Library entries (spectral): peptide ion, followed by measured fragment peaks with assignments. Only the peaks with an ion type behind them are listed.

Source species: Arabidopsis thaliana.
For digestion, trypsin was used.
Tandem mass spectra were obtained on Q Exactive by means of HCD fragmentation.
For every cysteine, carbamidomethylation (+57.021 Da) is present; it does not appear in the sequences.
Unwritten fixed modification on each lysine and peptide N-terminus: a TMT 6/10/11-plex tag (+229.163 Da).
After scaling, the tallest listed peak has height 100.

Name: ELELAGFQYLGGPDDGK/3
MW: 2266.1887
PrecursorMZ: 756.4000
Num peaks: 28
120.080 100 imm(F)
136.075 51 imm(Y)
155.082 4 int(GP)
177.102 14 int(GF-CO)
185.093 4 int(PD-CO)
205.097 7 int(GF)
213.087 7 int(PD)
230.169 39 intact tag
270.109 4 int(GPD)
276.134 11 int(FQ)
359.212 8 b1
376.272 13 y1
380.705 9 y5++
433.295 42 y2
472.299 6 b2
548.322 17 y3
601.336 22 b3
663.345 12 y4
714.420 24 b4
760.405 11 y5
785.458 21 b5
817.423 10 y6
842.478 43 b6
874.441 24 y7
961.550 4 a7
989.548 13 b7
990.548 15 b7 iso1
1117.605 5 b8
Est. probability: 0.99